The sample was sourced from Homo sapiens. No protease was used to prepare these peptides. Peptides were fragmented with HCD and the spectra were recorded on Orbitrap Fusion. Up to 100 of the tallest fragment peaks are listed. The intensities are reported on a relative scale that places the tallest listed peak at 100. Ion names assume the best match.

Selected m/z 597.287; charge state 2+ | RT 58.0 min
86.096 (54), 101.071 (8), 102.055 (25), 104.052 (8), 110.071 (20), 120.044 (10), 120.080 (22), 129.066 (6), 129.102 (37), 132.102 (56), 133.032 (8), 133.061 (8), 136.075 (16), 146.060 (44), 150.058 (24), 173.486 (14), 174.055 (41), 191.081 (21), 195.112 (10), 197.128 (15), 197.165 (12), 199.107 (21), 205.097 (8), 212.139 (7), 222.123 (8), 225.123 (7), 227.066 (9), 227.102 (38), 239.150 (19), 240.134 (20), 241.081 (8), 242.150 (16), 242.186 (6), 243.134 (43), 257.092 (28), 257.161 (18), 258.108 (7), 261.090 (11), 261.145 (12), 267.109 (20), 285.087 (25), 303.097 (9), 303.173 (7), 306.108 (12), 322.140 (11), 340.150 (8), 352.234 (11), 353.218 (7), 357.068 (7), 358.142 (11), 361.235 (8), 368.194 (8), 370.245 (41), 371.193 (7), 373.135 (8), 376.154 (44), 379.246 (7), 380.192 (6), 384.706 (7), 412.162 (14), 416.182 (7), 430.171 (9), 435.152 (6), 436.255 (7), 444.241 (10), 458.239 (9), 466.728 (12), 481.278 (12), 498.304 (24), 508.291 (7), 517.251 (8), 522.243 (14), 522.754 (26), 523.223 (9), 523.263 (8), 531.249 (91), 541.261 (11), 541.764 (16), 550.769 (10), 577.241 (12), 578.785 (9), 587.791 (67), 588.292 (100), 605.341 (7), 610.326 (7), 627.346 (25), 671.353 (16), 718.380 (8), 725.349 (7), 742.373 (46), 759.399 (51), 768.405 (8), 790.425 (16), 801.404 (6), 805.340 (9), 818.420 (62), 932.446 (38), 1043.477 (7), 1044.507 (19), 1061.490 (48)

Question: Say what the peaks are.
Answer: 150.058: y1 +M; 376.154: y3 +PE; 523.223: y4 +F; 242.186: b2 +KL; 379.246: b3 +H; 508.291: b4 +E; 671.353: b5 +Y; 818.420: b6 +F; 458.239: b7++ +P; 1044.507: b8 +E; 522.754: b8++; 261.090: y2-H2O; 358.142: y3-H2O; 361.235: b3-H2O; 790.425: a6; 380.192: int LHE; 412.162: int HEY-H2O; 430.171: int HEY; 577.241: int HEYF; 86.096: immonium L/I; 102.055: immonium E; 104.052: immonium M; 110.071: immonium H; 120.080: immonium F; 136.075: immonium Y

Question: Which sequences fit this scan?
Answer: KLHEYFPEM - near certain